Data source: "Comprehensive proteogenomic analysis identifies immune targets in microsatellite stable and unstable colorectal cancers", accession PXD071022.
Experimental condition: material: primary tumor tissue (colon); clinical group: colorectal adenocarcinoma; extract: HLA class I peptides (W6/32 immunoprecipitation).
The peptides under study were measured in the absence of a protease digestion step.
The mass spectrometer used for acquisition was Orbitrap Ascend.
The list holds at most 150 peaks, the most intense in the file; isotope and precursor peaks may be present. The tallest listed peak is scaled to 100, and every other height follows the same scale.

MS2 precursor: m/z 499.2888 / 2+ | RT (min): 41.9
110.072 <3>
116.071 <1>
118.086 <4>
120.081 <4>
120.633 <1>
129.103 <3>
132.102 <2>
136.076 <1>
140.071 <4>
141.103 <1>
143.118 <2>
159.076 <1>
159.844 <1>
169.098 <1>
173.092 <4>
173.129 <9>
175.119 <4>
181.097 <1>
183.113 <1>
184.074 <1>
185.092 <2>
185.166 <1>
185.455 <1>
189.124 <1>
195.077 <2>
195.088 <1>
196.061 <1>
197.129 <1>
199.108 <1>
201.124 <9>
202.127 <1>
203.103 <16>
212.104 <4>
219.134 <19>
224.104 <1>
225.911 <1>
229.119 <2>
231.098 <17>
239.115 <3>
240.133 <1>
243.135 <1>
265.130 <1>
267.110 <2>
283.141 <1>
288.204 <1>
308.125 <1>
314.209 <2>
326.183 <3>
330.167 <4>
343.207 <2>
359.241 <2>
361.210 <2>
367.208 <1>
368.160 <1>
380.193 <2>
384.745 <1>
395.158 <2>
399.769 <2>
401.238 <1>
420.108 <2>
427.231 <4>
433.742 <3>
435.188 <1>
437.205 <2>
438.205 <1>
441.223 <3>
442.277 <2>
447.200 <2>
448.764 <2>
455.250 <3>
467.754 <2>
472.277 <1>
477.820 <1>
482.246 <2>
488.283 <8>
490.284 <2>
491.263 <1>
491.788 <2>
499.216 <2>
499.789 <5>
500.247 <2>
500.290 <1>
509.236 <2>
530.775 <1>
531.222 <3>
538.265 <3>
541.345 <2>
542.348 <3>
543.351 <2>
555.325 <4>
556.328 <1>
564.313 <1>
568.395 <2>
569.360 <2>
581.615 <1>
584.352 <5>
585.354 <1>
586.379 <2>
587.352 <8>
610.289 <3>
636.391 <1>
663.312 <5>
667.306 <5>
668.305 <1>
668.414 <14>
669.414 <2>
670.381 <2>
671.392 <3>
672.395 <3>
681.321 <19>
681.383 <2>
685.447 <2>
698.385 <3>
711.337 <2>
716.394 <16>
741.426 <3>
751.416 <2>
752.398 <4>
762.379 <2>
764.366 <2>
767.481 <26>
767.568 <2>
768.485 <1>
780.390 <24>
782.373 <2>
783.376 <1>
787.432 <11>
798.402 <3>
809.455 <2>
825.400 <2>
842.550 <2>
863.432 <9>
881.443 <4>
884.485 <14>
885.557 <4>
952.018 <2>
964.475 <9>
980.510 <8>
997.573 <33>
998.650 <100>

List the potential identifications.
1. TEVLKTHGL | confident, 99%

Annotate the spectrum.
132.102 (y_1); 189.124 (y_2); 326.183 (y_3); 427.231 (y_4); 555.325 (y_5); 668.414 (y_6); 767.481 (y_7); 448.764 (y_8(2+)); 231.098 (b_2); 330.167 (b_3); 809.455 (b_7); 433.742 (b_8(2+)); 203.103 (a_2); 490.284 (parent-H2O(2+)); 997.573 (parent); 110.072 (Imm-H); 556.328 (y_5+i); 669.414 (y_6+i); 768.485 (y_7+i)
Probably co-isolated: LEHETAVTV [z=2] - 118.086 (y_1); 219.134 (y_2); 243.135 (b_2); 380.193 (b_3); 509.236 (b_4); 610.289 (b_5); 681.321 (b_6); 780.390 (b_7); 881.443 (b_8)